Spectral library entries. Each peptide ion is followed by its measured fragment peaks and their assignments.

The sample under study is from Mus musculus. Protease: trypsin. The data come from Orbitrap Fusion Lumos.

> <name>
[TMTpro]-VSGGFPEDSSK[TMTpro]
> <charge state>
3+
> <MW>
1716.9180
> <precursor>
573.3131
Product m/z,abundance,Ion
110.071,42,
116.070,5,
120.080,61,immonium F
136.075,28,
148.853,7,
148.864,13,
148.884,7,
155.081,5,
157.133,10,
158.092,8,
175.118,40,
185.128,17,
199.107,33,internal PE-CO
201.086,5,
227.102,31,internal PE
230.169,37,
232.176,7,
247.107,6,
258.141,11,
265.118,5,
270.144,7,
271.173,5,
286.139,7,
305.214,45,cleaved tag
314.170,8,
321.209,8,
323.224,33,
342.129,33,internal PED
362.235,6,
364.149,6,
376.251,6,
376.287,13,a1
379.208,5,
388.287,18,
404.282,35,b1
418.298,6,
440.283,7,
450.316,6,
451.319,100,y1
468.277,6,
483.756,6,y6 2+
491.314,9,b2
520.341,5,a3
522.356,6,
538.351,30,y2
548.336,19,b3
561.333,8,
577.362,10,a4
579.822,11,
598.387,22,
605.357,98,b4
625.383,30,y3
662.325,5,
663.328,6,
669.424,14,
722.400,6,y4-H2O
724.430,73,a5
740.409,29,y4
747.419,7,
752.425,60,b5
851.441,8,y5-H2O
869.450,17,y5
985.571,5,
989.584,14,
Est. probability: 99%

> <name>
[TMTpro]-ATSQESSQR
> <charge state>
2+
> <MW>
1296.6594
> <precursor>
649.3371
Product m/z,abundance,Ion
112.087,1,immonium R-NH3
158.092,2,y1-NH3
175.119,9,y1
230.170,4,
269.124,1,
286.150,2,y2-NH3
303.177,1,y2
305.214,1,cleaved tag
348.256,1,a1
356.156,1,
376.251,4,b1
460.214,1,y4-NH3
477.241,8,y4
477.298,3,b2
564.330,2,b3
640.331,2,precursor-H2O 2+
692.388,4,b4
793.435,1,a5
821.372,2,y7
821.430,4,b5
904.401,1,y8-H2O
908.461,1,b6
922.419,4,y8
993.456,2,
1050.482,1,
1068.500,4,
1082.508,1,
1096.512,4,
1107.503,3,
1112.532,1,
1120.505,3,
1124.520,19,
1137.527,20,
1140.537,100,
1167.530,8,
Est. probability: 99%

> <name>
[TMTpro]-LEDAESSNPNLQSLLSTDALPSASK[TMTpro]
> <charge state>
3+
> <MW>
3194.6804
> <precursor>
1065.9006
Product m/z,abundance,Ion
110.071,11,
120.080,11,
136.075,16,
138.054,7,
158.092,5,
167.081,8,
175.118,30,
201.123,6,internal SL
212.102,24,internal NP
226.118,5,
230.170,23,
232.176,5,
238.117,5,
245.076,5,internal ED
270.104,5,
271.172,5,
288.115,5,
288.202,8,
305.214,28,cleaved tag
311.171,7,
323.224,13,
325.186,16,internal PNL
348.257,5,
376.286,5,
388.287,12,
404.282,6,
418.298,15,b1
451.319,36,y1
453.244,6,internal PNLQ
519.308,7,
534.283,5,
538.351,22,y2
547.339,9,b2
548.372,5,
609.388,10,y3
662.367,31,b3
696.420,13,y4
723.377,37,
724.380,40,
733.403,16,b4
793.472,79,y5
834.451,5,a5
862.446,31,b5
906.555,6,y6
931.467,6,b6-H2O
949.479,15,b6
1018.499,18,b7-H2O
1036.513,8,b7
1122.557,11,a8
1132.540,18,b8-H2O
1150.552,66,b8
1247.605,6,b9
1344.617,6,b10-NH3
1361.646,11,b10
1474.722,5,
1474.733,10,b11
1511.726,5,
1789.873,14,
2487.203,12,
2659.259,24,
2677.285,33,
3036.453,10,
3039.457,21,
3196.580,100,
Est. probability: 99%